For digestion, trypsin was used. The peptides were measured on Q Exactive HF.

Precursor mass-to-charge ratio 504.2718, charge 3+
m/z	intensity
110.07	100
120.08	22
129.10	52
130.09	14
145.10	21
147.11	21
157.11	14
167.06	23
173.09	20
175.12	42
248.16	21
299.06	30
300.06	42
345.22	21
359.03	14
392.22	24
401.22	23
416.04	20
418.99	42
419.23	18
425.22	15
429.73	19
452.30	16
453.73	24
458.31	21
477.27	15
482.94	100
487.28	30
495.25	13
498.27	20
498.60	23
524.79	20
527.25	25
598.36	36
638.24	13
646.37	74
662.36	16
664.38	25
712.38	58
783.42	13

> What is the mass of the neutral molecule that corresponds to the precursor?
1509.794 Da, obtained as 3 × (m/z − 1.00728).

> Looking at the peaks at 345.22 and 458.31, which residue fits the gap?
The difference is 113.09, which corresponds to leucine or isoleucine (L/I), residue mass 113.08.

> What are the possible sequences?
RPVVMEHGM(+15.99)IAVR (0.95)

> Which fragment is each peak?
- Imm-H, 110.07
- y_1-H2O, 157.11
- y_1, 175.12
- y_3, 345.22
- b_7^2, 425.22
- b_4, 452.30
- b_8^2, 453.73
- y_4, 458.31
- precursor-CH4SO^3, 482.94
- precursor-H2O^3, 498.27
- precursor-NH3^3, 498.60
- b_9^2, 527.25
- y_6-CH4SO, 598.36
- y_6, 662.36
- b_6, 712.38